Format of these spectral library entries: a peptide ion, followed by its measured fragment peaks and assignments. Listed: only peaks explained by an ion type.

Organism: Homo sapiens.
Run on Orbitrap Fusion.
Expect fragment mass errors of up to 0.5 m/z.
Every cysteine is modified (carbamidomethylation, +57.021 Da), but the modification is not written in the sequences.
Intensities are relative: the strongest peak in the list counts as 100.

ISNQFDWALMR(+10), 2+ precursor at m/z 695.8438
1. 159.0 = 16% Imm-W
2. 167.1 = 9% y1-H2O
3. 173.1 = 21% a2
4. 185.1 = 44% y1
5. 201.1 = 21% b2
6. 298.2 = 11% b3-NH3 or y2-H2O
7. 316.2 = 24% y2
8. 429.2 = 26% y3
9. 443.2 = 10% b4
10. 500.3 = 41% y4
11. 686.4 = 100% y5
12. 687.4 = 28% y5 isotope
13. 801.4 = 70% y6
14. 802.4 = 24% y6 isotope
15. 948.4 = 90% y7
16. 949.4 = 46% y7 isotope
17. 1059.5 = 17% y8-NH3
18. 1060.4 = 10% y8-NH3 isotope
19. 1076.5 = 30% y8
20. 1077.5 = 15% y8 isotope
21. 1190.5 = 20% y9
22. 1191.5 = 14% y9 isotope
23. 1260.5 = 14% y10-NH3
24. 1277.5 = 33% y10
25. 1278.5 = 23% y10 isotope
Posterior probability: 0.99

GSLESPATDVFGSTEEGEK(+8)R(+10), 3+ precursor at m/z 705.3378
1. 185.1 = 48% y1
2. 230.1 = 12% a3
3. 240.1 = 35% b3-H2O
4. 258.1 = 12% b3
5. 321.2 = 21% y2
6. 369.1 = 11% b4-H2O
7. 456.2 = 15% b5-H2O
8. 507.3 = 18% y4
9. 543.3 = 12% a6
10. 579.3 = 12% y10++
11. 636.4 = 16% y5
12. 737.0 = 22% y13++
13. 772.5 = 13% y14++
14. 811.9 = 17% y15-H2O++
15. 821.0 = 56% y15++
16. 864.6 = 29% y16++
17. 866.4 = 18% y7
18. 920.1 = 12% y17-H2O++
19. 953.4 = 25% y8
20. 954.4 = 13% y8 isotope
21. 1010.5 = 79% y9
22. 1011.4 = 33% y9 isotope
23. 1157.5 = 100% y10
24. 1158.5 = 52% y10 isotope
25. 1256.5 = 28% y11
26. 1257.5 = 14% y11 isotope
27. 1371.5 = 25% y12
28. 1372.6 = 19% y12 isotope
29. 1472.6 = 18% y13
Posterior probability: 0.99

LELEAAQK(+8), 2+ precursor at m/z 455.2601
1. 137.1 = 39% y1-H2O
2. 155.1 = 25% y1
3. 215.2 = 100% a2
4. 225.1 = 9% b2-H2O
5. 243.1 = 61% b2
6. 265.1 = 18% y2-H2O
7. 266.1 = 27% y2-NH3
8. 283.2 = 23% y2
9. 354.2 = 30% y3
10. 355.2 = 6% y3 isotope
11. 408.3 = 6% y4-NH3
12. 425.3 = 45% y4
13. 426.2 = 8% y4 isotope
14. 536.3 = 8% y5-H2O
15. 554.3 = 20% y5
16. 555.3 = 7% y5 isotope
17. 667.4 = 52% y6
18. 668.4 = 13% y6 isotope
19. 796.4 = 18% y7
20. 797.4 = 5% y7 isotope
Posterior probability: 0.99